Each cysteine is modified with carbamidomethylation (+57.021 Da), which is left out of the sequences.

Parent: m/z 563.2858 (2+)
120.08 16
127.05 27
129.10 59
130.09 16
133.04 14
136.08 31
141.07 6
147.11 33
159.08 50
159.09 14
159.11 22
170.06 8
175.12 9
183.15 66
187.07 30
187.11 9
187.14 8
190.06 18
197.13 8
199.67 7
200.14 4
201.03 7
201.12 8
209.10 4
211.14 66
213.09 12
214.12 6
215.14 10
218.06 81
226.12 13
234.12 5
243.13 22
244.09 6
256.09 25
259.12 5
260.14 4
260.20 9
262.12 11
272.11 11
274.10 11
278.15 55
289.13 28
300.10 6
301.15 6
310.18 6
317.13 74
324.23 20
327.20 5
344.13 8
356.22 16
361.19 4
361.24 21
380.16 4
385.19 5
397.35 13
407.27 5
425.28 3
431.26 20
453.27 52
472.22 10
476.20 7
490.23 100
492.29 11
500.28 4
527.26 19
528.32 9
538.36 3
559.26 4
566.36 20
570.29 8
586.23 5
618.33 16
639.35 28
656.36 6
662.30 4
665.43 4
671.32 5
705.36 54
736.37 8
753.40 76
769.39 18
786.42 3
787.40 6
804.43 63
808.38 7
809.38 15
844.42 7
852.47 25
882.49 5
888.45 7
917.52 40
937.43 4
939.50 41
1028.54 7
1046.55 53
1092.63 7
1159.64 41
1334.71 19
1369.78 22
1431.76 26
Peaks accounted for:
- 120.08: imm(F)
- 129.10: y1-H2O
- 130.09: y1-NH3
- 147.11: y1
- 159.08: a2
- 187.07: b2
- 256.09: b3-H2O
- 260.20: y2
- 274.10: b3
- 301.15: internal-SVN
- 361.19: internal-VNF
- 361.24: y3
- 380.16: internal-FMT
- 492.29: y4
- 639.35: y5
- 736.37: y6-NH3
- 753.40: y6
- 852.47: y7
- 939.50: y8
Ranked matches: {"DASVNFMTLK": "99%"}
Modified residues: none; Monoisotopic mass: 1124.5536 Da; Error: +3.1 ppm; Explained intensity: 24%; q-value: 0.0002; Protein match: Heavy metal-associated domain protein (FUT82_14390, A0A0B7H131); Residues: 30-39; Neutral mass: 1124.557 Da
Probable co-eluting peptide: CGVPLIEIVSKPDMK [z=3] - b2 218.06, y2 278.15, b3 317.13, y4 490.23, b5 527.26, y5 618.33, y6 705.36, b7 769.39, y7 804.43, y8 917.52, y9 1046.55, y10 1159.64, y12 1369.78

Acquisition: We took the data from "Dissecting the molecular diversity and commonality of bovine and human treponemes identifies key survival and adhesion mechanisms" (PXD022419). Recorded for this sample: organism: Treponema phagedenis; material: cell pellet. Peptides were produced with trypsin as the protease. The measurements were made on Q Exactive.